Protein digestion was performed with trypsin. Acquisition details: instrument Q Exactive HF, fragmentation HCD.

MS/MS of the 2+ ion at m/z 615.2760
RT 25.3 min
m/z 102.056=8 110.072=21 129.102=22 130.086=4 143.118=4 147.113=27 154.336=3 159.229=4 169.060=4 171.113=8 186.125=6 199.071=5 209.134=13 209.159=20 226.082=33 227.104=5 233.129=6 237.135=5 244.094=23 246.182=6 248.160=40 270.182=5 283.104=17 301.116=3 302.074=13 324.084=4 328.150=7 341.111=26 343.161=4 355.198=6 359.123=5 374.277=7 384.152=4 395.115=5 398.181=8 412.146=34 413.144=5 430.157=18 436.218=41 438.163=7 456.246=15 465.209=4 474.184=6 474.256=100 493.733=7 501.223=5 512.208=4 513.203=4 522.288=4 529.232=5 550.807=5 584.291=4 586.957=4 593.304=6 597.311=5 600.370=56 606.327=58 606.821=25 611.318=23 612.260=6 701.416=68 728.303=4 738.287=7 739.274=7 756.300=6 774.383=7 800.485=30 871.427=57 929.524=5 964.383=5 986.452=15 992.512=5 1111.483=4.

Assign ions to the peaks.
102.056 = a1+, 110.072 = Imm-H, 129.102 = y1-H2O+, 130.086 = y1-NH3+, 147.113 = y1+, 226.082 = b2-H2O+, 227.104 = internal PE, 244.094 = b2+, 248.160 = y2+, 328.150 = internal PET, 341.111 = b3-H2O+, 359.123 = b3+, 398.181 = internal PYH, 436.218 = y7++, 438.163 = b4-H2O+, 456.246 = y4-H2O+, 465.209 = internal HPET, 474.256 = y4+, 493.733 = y8++, 593.304 = y5-H2O+, 611.318 = y5+, 728.303 = a6+, 738.287 = b6-H2O+, 739.274 = b6-NH3+, 756.300 = b6+, 774.383 = y6+, 871.427 = y7+, 964.383 = b8-H2O+, 986.452 = y8+

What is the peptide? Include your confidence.
ENDPYHPETK
Probability: 0.99
Looks chimeric with: EGNEVTPEKVK (2+, m/z 615.32): 246.182 = y2+, 301.116 = b3+, 374.277 = y3+, 430.157 = b4+, 600.370 = y5+, 701.416 = y6+, 800.485 = y7+